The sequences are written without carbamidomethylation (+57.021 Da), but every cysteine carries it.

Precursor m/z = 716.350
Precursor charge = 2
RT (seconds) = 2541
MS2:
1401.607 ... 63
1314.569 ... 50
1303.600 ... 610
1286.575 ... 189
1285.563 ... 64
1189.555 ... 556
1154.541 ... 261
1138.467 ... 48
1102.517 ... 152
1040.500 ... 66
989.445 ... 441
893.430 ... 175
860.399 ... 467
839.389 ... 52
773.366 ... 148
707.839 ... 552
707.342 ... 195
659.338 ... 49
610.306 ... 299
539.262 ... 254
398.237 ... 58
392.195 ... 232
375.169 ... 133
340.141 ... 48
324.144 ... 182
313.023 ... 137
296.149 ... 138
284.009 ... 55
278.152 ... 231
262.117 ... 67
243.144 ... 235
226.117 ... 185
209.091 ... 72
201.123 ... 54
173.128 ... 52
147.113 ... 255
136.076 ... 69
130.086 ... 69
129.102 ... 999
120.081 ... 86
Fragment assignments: 147.113 is y1 +K, 278.152 is y2 +M, 392.195 is y3 +N, 539.262 is y4 +F, 610.306 is y5 +A, 773.366 is y6 +Y, 860.399 is y7 +S, 989.445 is y8 +E, 1102.517 is y9 +L, 1189.555 is y10 +S, 1303.600 is y11 +N, 243.144 is b2 +KN, 659.338 is b6, 893.430 is b8 +YA, 1040.500 is b9 +F, 1154.541 is b10 +N, 1285.563 is b11 +M, 129.102 is y1-H2O, 130.086 is y1-NH3, 375.169 is y3-NH3, 1286.575 is y11-NH3, 226.117 is b2-NH3, 707.342 is p-H2O 2+, 707.839 is p-NH3 2+, 173.128 is internal SL-CO, 201.123 is internal SL, 262.117 is internal FN, 120.081 is imm F, 136.076 is imm Y
Shortlist:
#1 KNSLESYAFNMK 0.99
Theoretical neutral mass: 1430.6864 Da | Intensity explained: 89% | Bonds covered: 11 of 11 | Protein's organism: Homo sapiens | Observed mass: 1430.685 Da

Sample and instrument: The sample under study is from Homo sapiens. Fragmentation used: HCD.